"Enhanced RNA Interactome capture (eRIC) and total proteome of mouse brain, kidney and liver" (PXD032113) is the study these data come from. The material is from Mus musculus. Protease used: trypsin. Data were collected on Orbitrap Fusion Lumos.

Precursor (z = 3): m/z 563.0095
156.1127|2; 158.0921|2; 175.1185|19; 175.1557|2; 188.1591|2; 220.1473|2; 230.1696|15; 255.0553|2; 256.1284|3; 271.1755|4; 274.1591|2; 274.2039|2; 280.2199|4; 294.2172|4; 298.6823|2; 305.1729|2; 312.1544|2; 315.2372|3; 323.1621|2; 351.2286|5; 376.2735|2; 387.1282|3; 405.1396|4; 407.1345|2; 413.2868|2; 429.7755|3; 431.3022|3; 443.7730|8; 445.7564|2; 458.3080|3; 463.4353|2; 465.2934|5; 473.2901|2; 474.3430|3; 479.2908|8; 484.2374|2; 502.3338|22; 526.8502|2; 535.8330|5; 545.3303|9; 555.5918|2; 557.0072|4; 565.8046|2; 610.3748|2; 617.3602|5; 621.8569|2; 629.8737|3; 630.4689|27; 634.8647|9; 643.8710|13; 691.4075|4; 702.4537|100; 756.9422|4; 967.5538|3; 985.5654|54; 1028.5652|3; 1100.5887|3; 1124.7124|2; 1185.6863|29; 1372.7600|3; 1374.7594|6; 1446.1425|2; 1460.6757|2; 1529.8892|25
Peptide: (tmt)-K(tmt)DPSAIDTLLR - 99%
Chemical formula: C69[13C]8H133N17[15N]2O22 | Theoretical neutral mass: 1686.0082 Da | Precursor mass error: -0.9 ppm | Explained intensity: 66% | Protein: Interferon-induced protein with tetratricopeptide repeats 2 (Ifit2, Q64112) | Organism: Mus musculus | Precursor neutral mass: 1686.007 Da | Stretches of unproven order: P3-S4
Identified fragments:
158.0921: y(1)-17
175.1185: y(1)
230.1696: intact tag
256.1284: int. PSA
271.1755: y(2)-17
294.2172: b(1)^2
443.7730: b(4)^2
479.2908: b(5)^2
484.2374: int. PSAID
502.3338: y(4)
535.8330: b(6)^2
557.0072: precursor-18^3
617.3602: y(5)
634.8647: b(8)-18^2
643.8710: b(8)^2
691.4075: b(9)-18^2
702.4537: b(2)
967.5538: y(9)-18
985.5654: y(9)
1100.5887: y(10)
1185.6863: b(7)